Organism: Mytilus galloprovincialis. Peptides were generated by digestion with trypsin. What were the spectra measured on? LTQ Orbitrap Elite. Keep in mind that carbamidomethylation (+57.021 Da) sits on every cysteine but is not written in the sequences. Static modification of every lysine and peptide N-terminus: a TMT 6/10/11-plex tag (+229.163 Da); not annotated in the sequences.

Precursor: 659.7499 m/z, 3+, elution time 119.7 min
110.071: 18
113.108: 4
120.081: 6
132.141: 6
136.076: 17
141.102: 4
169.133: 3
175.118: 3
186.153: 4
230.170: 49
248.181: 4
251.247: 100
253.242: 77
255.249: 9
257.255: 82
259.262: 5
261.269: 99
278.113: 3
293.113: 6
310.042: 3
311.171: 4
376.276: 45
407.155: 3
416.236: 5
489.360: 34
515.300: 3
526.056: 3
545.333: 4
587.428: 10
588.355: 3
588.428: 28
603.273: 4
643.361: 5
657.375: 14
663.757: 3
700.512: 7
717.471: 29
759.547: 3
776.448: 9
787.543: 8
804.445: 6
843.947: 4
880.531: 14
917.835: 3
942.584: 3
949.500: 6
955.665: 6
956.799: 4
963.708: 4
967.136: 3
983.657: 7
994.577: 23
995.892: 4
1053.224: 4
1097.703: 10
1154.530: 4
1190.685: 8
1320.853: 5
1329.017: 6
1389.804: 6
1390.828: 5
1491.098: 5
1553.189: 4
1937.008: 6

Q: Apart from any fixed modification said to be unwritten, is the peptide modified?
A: None.

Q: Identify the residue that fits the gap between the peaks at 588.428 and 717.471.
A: The residue mass of glutamate (E) is 129.043, which matches the gap of 129.043.

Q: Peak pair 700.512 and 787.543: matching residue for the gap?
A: The peaks are 87.031 apart, matching serine (S) with residue mass 87.032.

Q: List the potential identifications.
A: KISPVNYEVLK (prob. 0.99)

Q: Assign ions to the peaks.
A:
mz,ion
136.076,imm. Y
230.170,tag ion
311.171,int(PVN)
376.276,y1
407.155,int(NYE)
489.360,y2
587.428,b1
588.428,y3
603.273,int(PVNYE)
700.512,b2
717.471,y4
759.547,a3
787.543,b3
880.531,y5
955.665,a5
983.657,b5
994.577,y6
1097.703,b6
1389.804,b8

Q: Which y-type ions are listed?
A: y1, y2, y3, y4, y5 and y6.

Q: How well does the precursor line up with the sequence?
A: The computed m/z is 659.7499; the error is therefore 0.0 ppm.

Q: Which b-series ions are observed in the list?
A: b1, b2, b3, b5, b6 and b8.

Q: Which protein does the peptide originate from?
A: Rho-GAP domain-containing protein (MGAL_10B064545, A0A8B6GBP3), residues 113 to 123.